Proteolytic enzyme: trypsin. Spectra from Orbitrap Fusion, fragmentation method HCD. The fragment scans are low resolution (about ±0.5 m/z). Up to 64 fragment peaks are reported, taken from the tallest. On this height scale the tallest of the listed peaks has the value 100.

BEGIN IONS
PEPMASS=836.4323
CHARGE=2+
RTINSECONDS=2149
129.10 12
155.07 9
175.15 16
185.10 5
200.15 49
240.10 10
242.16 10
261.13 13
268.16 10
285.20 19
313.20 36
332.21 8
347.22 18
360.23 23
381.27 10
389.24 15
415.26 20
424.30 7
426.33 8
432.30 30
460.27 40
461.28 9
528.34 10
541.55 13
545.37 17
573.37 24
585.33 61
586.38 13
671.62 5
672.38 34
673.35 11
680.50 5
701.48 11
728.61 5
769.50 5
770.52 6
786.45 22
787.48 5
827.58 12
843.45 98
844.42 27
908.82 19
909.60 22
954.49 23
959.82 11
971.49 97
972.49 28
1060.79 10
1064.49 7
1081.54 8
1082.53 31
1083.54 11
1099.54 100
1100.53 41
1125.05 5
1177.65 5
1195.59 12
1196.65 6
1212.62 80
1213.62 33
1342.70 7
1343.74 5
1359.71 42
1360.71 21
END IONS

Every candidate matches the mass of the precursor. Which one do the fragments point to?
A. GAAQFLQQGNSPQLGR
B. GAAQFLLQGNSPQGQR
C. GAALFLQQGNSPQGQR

C fits best. Matching the b and y ions to the spectrum gives 5 for A, 10 for B and 17 for C.

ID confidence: confident, 99%
Interpreted peaks: y1 (175.15) | y3 (360.23) | y5 (585.33) | y6 (672.38) | y7 (786.45) | y8 (843.45) | y9 (971.49) | y10 (1099.54) | y11 (1212.62) | y12 (1359.71) | y12++ (680.50) | b2 (129.10) | b3 (200.15) | b4 (313.20) | b5 (460.27) | b6 (573.37) | b7 (701.48) | y7-NH3 (769.50) | y9-NH3 (954.49) | y10-H2O (1081.54) | y10-NH3 (1082.53) | y11-NH3 (1195.59) | y12-NH3 (1342.70) | a5 (432.30) | a6 (545.37) | a4 or y2-H2O (285.20) | precursor-H2O++ (827.58) | b5 13C (461.28) | y5 13C (586.38) | y6 13C (673.35) | y7 13C (787.48) | y8 13C (844.42) | y9 13C (972.49) | y10-NH3 13C (1083.54) | y10 13C (1100.53) | y11-NH3 13C (1196.65) | y11 13C (1213.62) | y12-NH3 13C (1343.74) | y12 13C (1360.71)